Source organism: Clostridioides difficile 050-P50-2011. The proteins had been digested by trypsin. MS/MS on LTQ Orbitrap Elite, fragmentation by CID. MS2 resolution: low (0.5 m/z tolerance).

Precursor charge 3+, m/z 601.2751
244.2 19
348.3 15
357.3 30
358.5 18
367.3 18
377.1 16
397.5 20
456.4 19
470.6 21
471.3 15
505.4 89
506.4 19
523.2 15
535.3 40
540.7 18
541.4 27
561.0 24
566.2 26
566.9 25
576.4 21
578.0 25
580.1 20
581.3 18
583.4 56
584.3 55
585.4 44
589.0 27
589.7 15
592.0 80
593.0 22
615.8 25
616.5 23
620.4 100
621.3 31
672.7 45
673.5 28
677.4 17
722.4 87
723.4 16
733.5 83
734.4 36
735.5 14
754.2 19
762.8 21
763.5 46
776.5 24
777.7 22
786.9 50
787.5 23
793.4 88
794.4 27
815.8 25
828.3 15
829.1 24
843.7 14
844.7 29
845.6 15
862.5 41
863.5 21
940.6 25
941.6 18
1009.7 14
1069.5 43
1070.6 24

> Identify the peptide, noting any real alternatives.
NYSEEVAFEIDQETK
Confidence: 0.99
Not ruled out: none found

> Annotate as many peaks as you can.
367.3 → y6^2
377.1 → y3
397.5 → b7^2
505.4 → y8^2 or y4
535.3 → b9^2
592.0 → b10^2
620.4 → y5
621.3 → y5+i
722.4 → b6
723.4 → b6+i
733.5 → y6
734.4 → y6+i
793.4 → b7
794.4 → b7+i
828.3 → b14^2
844.7 → y14^2
862.5 → y7
863.5 → y7+i
940.6 → b8
941.6 → b8+i
1009.7 → y8
1069.5 → b9
1070.6 → b9+i

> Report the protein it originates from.
ATP-dependent zinc metalloprotease FtsH (ftsH, A0A9P3YRT0), residues 544 to 558; it is shared, with other genes numbering 2.

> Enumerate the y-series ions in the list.
y3, y5, y6, y7, y8 and y14.

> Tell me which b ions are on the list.
b6, b7, b8, b9, b10 and b14.